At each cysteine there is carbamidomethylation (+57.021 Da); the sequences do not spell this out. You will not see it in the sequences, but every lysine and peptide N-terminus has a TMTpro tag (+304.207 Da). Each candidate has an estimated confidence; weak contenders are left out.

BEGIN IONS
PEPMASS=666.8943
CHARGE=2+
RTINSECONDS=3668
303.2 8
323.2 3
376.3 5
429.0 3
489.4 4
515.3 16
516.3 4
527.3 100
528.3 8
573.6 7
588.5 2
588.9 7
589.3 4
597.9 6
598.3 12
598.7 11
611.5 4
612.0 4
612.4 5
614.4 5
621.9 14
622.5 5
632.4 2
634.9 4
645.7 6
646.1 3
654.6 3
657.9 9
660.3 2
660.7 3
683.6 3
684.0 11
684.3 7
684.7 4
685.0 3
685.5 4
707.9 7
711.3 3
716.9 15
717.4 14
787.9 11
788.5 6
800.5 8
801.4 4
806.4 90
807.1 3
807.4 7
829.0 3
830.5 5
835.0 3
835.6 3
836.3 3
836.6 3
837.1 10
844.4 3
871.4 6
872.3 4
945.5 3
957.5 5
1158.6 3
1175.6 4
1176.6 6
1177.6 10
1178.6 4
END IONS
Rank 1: ALTTDPAALR (90%)
Elemental formula: C52[13C]7H102N14[15N]2O18
Calculated monoisotopic mass: 1331.7734 Da
Matched intensity: 42%
Bonds covered: 4 of 9
Source protein: Xylose isomerase-like TIM barrel domain-containing protein (KY5_6938, A0A291QKC0)
Order not shown by the fragments: T3-D5, P6-L9
Interpreted peaks:
376.3,b1
489.4,b2
527.3,y5
528.3,y5 isotope
657.9,precursor-H2O 2+
788.5,b5-H2O
806.4,b5
844.4,y8
1158.6,b9

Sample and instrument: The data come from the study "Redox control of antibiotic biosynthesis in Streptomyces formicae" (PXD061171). The sample under study is from Streptomyces formicae. The sample: material: whole-cell biomass; medium: SFM agar; time: 5 days growth. Proteins were subjected to digestion with trypsin. Which instrument and fragmentation? Orbitrap Eclipse and CID. Fragment masses are of low resolution, good to about 0.5 m/z.